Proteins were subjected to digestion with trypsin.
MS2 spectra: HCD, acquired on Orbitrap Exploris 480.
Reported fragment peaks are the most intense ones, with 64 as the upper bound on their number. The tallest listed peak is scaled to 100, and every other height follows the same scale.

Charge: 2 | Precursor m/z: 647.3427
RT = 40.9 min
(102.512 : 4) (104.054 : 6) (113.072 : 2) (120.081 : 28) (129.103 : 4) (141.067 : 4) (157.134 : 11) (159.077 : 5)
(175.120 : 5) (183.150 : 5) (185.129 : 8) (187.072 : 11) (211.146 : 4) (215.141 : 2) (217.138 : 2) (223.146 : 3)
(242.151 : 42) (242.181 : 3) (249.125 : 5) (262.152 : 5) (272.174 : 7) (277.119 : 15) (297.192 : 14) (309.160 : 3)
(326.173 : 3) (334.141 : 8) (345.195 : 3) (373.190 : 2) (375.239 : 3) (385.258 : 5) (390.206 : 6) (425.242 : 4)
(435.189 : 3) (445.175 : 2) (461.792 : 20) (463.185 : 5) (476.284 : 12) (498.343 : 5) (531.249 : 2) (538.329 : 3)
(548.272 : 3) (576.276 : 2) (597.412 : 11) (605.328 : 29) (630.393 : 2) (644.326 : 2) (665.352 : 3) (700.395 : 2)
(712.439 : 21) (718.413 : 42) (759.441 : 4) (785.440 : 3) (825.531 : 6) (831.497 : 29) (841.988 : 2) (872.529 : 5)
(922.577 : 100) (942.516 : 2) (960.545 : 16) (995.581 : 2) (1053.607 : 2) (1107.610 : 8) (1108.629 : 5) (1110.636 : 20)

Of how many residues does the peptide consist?
Residues: 11.

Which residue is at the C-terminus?
R (arginine).

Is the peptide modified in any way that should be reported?
The answer is no.

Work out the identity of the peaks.
* 718.413 = y6
* 831.497 = y7
* 605.328 = y5
* 120.081 = imm(F)
* 960.545 = y8
* 476.284 = y4
* 187.072 = b2
* 334.141 = b3
* 1107.610 = y9
* 390.206 = int(FEL)
* 463.185 = b4
* 262.152 = y2
* 175.120 = y1
* 159.077 = a2
* 375.239 = y3
* 435.189 = a4
* 700.395 = y6-H2O
* 445.175 = b4-H2O

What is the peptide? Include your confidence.
GEFELLETLSR (99%)

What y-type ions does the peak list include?
y1, y2, y3, y4, y5, y6, y7, y8 and y9.